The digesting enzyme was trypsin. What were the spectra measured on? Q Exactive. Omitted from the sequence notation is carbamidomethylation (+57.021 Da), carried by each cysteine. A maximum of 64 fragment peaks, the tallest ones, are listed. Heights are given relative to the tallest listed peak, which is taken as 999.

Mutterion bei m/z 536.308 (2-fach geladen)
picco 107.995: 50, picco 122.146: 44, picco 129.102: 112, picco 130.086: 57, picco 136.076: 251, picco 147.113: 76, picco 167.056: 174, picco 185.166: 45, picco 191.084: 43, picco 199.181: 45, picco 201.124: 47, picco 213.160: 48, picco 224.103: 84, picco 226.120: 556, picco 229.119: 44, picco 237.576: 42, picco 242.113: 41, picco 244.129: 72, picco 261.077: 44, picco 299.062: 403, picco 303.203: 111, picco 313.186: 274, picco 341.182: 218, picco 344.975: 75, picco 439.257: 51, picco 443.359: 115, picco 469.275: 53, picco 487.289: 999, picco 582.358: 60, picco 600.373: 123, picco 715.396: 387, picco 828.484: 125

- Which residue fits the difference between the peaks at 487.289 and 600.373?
  gap=113.084; residue=leucine or isoleucine (L/I); residue mass=113.084

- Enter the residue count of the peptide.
  Its length is 11 residues.

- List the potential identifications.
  {"GSVIDIPSGVK": "secure, 99%"}

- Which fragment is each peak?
  y5 = 487.289; b3-H2O = 226.120; y7 = 715.396; PSGV internal = 341.182; y8 = 828.484; y6 = 600.373; y1-H2O = 129.102; y3 = 303.203; PSG-H2O internal = 224.103; y1 = 147.113; b3 = 244.129; y6-H2O = 582.358; y1-NH3 = 130.086; y5-H2O = 469.275; IDIP internal = 439.257; VI internal = 213.160; ID-CO internal = 201.124; VI-CO internal = 185.166; ID internal = 229.119; PSG internal = 242.113